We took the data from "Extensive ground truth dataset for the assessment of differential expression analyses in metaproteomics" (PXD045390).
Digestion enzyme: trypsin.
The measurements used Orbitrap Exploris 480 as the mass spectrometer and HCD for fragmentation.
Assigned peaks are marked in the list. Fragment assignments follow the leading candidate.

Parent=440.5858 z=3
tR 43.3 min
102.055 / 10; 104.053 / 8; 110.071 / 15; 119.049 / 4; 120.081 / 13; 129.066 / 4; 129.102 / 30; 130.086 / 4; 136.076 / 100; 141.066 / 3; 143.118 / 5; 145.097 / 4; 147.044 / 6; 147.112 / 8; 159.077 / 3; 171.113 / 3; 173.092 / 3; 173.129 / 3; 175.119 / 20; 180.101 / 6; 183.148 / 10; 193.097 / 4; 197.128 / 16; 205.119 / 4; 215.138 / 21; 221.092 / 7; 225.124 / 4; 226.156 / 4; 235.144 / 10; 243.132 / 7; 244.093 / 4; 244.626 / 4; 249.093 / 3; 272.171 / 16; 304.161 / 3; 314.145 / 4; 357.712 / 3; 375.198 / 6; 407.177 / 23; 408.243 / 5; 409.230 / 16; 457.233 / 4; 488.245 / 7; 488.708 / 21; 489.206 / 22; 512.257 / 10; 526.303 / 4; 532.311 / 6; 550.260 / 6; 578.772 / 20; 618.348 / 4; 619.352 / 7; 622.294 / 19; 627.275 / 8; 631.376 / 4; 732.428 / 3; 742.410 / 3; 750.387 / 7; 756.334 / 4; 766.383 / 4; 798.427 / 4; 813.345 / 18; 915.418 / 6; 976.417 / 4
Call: not identified